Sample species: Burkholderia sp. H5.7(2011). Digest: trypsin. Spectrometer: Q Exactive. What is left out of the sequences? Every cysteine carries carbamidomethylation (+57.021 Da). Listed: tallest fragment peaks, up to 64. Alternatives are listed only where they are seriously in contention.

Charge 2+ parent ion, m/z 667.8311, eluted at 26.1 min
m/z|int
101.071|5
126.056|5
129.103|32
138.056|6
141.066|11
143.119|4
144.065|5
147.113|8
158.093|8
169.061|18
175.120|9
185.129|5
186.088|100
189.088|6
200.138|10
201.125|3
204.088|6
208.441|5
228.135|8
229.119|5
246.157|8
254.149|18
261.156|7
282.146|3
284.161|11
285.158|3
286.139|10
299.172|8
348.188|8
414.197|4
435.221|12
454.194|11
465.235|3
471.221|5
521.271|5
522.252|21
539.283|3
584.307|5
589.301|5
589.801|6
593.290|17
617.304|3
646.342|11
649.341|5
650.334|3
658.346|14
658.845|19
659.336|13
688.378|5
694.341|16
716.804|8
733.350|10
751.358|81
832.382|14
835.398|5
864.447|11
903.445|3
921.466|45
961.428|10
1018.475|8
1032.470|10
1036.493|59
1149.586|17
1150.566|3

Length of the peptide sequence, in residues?
Residues: 14.

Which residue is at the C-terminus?
K = lysine.

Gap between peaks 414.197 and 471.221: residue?
The peaks are 57.024 apart, matching glycine (G) with residue mass 57.021.

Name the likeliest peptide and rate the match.
* ANIN(+0.98)GLGTASSSNK	confident

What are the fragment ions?
ion	m/z
b2	186.09
y8	751.36
y11	1036.49
y10	921.47
y1-18	129.10
y5	522.25
b2-17	169.06
y6	593.29
y12	1149.59
y7	694.34
y4	435.22
y9	864.45
b5-17	454.19
internal NI-28	200.14
internal IN(+0.98)G	286.14
y8-18	733.35
y3	348.19
y1	147.11
y11-18	1018.48
internal NI	228.14
b3	299.17
a2	158.09
y2	261.16
internal IN(+0.98)	229.12
b5	471.22
b6	584.31
b4	414.20
b3-17	282.15
internal IN(+0.98)-28	201.13

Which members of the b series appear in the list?
b2, b3, b4, b5 and b6.

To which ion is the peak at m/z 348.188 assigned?
m/z 348.188, ion y3, the last 3 residues (SNK), charge 1+.